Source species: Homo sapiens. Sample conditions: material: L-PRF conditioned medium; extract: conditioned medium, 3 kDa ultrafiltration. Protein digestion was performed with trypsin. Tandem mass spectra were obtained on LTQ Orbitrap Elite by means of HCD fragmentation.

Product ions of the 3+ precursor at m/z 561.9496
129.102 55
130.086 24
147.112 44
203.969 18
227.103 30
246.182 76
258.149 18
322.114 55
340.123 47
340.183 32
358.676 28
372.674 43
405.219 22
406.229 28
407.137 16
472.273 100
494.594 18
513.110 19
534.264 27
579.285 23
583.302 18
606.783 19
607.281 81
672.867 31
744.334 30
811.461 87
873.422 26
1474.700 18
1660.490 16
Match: SDHPGIHEPLEPEVK - 0.99
Theoretical neutral mass: 1682.8264 Da; Mass error: +0.3 ppm; Bond coverage: 8 of 14; Taxon: Homo sapiens; Neutral mass: 1682.827 Da
Ion assignments:
129.102 55 y1-H2O
130.086 24 y1-NH3
147.112 44 y1
203.969 18 unknown
227.103 30 int. EP
246.182 76 y2
258.149 18 unknown
322.114 55 b3-H2O
340.123 47 b3
340.183 32 int. EPL
358.676 28 unknown
372.674 43 b7²⁺
405.219 22 unknown
406.229 28 y7²⁺
407.137 16 unknown
472.273 100 y4
494.594 18 y13³⁺
513.110 19 unknown
534.264 27 int. PGIHE
579.285 23 a6
583.302 18 y5-H2O
606.783 19 b11²⁺
607.281 81 b6
672.867 31 y12²⁺
744.334 30 b7
811.461 87 y7
873.422 26 unknown
1474.700 18 unknown
1660.490 16 unknown